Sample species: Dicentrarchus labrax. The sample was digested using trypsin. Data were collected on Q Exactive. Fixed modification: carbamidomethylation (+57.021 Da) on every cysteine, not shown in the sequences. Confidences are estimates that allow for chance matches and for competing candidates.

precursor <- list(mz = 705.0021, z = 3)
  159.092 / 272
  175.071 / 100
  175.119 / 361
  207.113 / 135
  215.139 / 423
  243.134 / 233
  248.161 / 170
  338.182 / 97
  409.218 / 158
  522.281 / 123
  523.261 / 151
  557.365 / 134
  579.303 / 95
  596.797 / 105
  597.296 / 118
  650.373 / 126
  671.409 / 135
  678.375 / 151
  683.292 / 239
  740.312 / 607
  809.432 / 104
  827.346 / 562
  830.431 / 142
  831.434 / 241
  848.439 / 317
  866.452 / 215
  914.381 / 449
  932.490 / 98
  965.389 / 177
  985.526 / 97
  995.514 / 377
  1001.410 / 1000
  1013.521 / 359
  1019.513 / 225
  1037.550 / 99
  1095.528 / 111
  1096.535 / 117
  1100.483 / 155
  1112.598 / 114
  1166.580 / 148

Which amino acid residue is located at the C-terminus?
R, arginine.

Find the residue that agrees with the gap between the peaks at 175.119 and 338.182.
The separation is 163.063, consistent with tyrosine (Y) at residue mass 163.063.

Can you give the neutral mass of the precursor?
The m/z less the proton mass (1.00728), all multiplied by 3, is 2111.984 Da.

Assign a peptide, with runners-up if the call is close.
WVVHGVTSFVSSSGCNAYR (confidence 99%)

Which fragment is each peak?
175.12 y1, 338.18 y2, 409.22 y3, 523.26 y4, 683.29 y5, 740.31 y6, 827.35 y7, 914.38 y8, 1001.41 y9, 1100.48 y10, 522.28 b4, 579.30 b5, 678.38 b6, 866.45 b8, 1013.52 b9, 1112.60 b10, 848.44 b8-H2O, 995.51 b9-H2O, 650.37 a6, 985.53 a9, 175.07 int. SS, 159.09 imm(W)

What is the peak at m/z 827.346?
Peak m/z 827.346 -> y7: the last 7 residues (SGCNAYR), charge 1+.

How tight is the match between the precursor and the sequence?
From the calculated m/z, 705.0022, an error of -0.1 ppm follows.

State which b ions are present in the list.
b4, b5, b6, b8, b9 and b10.

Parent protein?
pancreatic elastase (ELA3, E6ZF37), residues 232 to 250.